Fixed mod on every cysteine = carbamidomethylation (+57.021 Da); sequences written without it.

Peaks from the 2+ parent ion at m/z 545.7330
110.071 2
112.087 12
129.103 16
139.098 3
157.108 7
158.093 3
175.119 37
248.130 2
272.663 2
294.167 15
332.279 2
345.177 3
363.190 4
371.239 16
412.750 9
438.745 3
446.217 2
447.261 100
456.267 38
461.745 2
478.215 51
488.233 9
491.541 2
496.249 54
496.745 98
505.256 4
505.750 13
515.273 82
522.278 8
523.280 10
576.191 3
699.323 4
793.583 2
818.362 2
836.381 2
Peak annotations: y1 +R (175.119) | y4 +PWG (515.273) | b2 +RH (294.167) | b4 +S[Phospho]D (576.191) | y1-H2O (157.108) | y1-NH3 (158.093) | y6-H3PO4 (699.323) | y7-H3PO4 (836.381) | b3-H3PO4 (363.190) | b4-H3PO4 (478.215) | b7-H3PO4 (818.362) | precursor-H3PO4 2+ (496.745) | immonium H (110.071) | immonium R-NH3 (112.087)
Best candidate: RHS[Phospho]DPWGR (firm)
PTMs: phosphorylation on S3; Elemental formula: C43H64N17O15P; Monoisotopic mass: 1089.4505 Da; Error: +0.8 ppm; Intensity explained: 52%; Backbone bonds with an ion: 3 of 7; Source protein: PHD finger protein 3 (PHF3, Q92576); Residues: 1896-1903; Neutral mass: 1089.451 Da

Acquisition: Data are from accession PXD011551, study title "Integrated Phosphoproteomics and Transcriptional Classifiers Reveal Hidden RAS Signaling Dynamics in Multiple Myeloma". The sample analysed here came from Homo sapiens. Recorded for this sample: health: multiple myeloma; strain: MM.1S; extract: phosphopeptide enrichment (Fe3+-IMAC). For digestion, trypsin was used. MS/MS on Q Exactive Plus, fragmentation by HCD.